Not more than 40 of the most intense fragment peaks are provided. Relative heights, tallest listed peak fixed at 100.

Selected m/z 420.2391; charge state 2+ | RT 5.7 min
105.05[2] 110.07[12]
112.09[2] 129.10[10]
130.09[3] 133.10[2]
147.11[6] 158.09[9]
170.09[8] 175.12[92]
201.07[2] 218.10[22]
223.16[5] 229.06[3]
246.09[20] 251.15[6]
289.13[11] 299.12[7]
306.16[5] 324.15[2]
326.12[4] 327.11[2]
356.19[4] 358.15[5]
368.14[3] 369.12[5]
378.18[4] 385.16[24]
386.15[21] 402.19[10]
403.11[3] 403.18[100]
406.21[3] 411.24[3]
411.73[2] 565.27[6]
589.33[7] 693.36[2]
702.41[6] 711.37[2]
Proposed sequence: HLDAGAKK 0.90
Molecular formula: C36H62N12O11
Precursor mass error: -2.9 ppm
Intensity explained: 15%
Bond coverage: 4 of 7
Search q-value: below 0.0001
Fragment annotation:
immonium H 110.07
y1-H2O 129.10
y6 589.33
b2 251.15
y7 702.41
b6 565.27
y1 147.11
a2 223.16
precursor-H2O^2+ 411.24
y1-NH3 130.09
b7 693.36
precursor-NH3^2+ 411.73

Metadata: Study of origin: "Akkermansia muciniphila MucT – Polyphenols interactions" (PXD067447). Organism(s): Akkermansia muciniphila ATCC BAA-835. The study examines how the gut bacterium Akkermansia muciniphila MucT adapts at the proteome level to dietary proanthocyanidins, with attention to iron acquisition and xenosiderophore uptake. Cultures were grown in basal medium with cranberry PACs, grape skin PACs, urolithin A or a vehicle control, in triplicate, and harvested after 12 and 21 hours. Recorded for this sample: strain: MucT (ATCC BAA-835); material: cells; medium: basal medium; treatment: vehicle control; time: 21 h. Proteolytic enzyme: trypsin. Spectra were recorded on Orbitrap Exploris 480 using HCD fragmentation.